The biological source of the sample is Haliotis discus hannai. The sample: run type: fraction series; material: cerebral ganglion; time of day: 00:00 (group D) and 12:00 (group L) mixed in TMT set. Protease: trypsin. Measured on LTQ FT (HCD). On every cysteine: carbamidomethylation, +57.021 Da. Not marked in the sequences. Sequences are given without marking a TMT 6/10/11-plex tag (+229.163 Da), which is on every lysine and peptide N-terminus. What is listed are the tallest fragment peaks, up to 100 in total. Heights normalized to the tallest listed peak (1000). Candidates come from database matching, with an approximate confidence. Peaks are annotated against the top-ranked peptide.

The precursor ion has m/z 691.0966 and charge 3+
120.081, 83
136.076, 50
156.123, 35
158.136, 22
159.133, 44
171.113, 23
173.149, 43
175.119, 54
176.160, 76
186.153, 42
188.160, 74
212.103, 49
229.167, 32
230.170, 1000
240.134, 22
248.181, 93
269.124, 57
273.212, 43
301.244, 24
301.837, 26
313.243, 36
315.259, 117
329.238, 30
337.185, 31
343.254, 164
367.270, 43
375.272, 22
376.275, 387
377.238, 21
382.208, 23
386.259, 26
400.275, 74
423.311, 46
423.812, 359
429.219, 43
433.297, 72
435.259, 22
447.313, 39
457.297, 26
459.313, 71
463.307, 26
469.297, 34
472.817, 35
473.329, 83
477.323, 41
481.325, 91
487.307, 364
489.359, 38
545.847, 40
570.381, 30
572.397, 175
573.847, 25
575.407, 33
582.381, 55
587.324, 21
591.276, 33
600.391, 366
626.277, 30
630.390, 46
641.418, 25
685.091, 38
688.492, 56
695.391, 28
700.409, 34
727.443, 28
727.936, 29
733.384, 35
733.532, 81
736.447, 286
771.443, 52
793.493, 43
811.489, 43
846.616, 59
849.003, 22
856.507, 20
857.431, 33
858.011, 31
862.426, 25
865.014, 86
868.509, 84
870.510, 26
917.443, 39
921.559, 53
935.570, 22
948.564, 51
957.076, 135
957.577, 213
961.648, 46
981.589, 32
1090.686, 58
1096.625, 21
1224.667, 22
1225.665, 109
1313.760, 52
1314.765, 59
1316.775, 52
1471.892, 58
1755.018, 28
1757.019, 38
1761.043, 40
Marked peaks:
171.11: int(GI)
212.10: int(PN)
230.17: cleaved tag
269.12: int(PNG)
315.26: a1
343.25: b1
367.27: y2++
376.28: y1
382.21: int(LPNG)
400.28: b2
423.81: y3++
459.31: a3
469.30: b3-H2O
472.82: y4-NH3++
481.33: y4++
487.31: b3
545.85: y5++
572.40: a4
582.38: b4-H2O
600.39: b4
626.28: int(PNGIED)
685.09: precursor-H2O+++
727.44: y9-H2O++
727.94: y9-NH3++
733.53: y2
736.45: y9++
811.49: b6
846.62: y3
856.51: y12-NH3++
865.01: y12++
868.51: b7
961.65: y4
981.59: b8
1090.69: y5
1225.67: b10
1471.89: y9
Possible peptides:
- LGSLPNGIEDIKK | 99%
PTMs: only the fixed ones | Chemical formula: C85[13C]12H166N19[15N]3O26 | Calculated mass: 2070.2657 Da | Precursor mass error: +1.1 ppm | Share of listed intensity explained: 62% | Cleavages seen: 11 of 12 | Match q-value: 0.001 | Source protein: non-specific serine/threonine protein kinase (S6K, A0A8F5XZH4)